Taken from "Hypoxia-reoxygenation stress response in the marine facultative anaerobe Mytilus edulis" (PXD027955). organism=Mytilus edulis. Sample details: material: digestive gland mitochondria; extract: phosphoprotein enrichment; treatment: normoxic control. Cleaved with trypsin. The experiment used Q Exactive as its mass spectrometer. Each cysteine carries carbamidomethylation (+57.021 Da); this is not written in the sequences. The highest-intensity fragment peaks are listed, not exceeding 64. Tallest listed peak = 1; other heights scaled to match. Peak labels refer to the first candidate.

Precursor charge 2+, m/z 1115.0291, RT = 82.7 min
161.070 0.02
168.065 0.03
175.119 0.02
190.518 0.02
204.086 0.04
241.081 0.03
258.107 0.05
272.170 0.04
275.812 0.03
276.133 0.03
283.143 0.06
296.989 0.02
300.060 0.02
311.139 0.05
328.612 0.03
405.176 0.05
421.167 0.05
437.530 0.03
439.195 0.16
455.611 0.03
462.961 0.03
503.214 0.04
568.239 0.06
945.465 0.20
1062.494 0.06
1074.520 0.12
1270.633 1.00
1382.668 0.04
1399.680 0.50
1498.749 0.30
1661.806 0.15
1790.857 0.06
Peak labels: 175.119 = y1 +R; 272.170 = y2 +P; 945.465 = y9; 1074.520 = y10 +E; 1270.633 = y12 +PV; 1399.680 = y13 +E; 1498.749 = y14 +V; 1661.806 = y15 +Y; 1790.857 = y16 +E; 311.139 = b2 +YF; 439.195 = b3 +Q; 568.239 = b4 +E; 1382.668 = y13-NH3; 283.143 = a2; 258.107 = internal-QE; 276.133 = internal-FQ; 405.176 = internal-FQE
Leading candidate: YFQEYVEPVEGQTTQSAPR
Certainty: 99%
Modifications: none
Calculated monoisotopic mass: 2228.0386 Da
Cleavages seen: 10 of 18
Source protein: Dynein light intermediate chain (MEDL_25344, A0A8S3RSU2)
Neutral mass: 2228.044 Da
Residues the ladder does not order: Y1-F2, P8-V9, G11-A17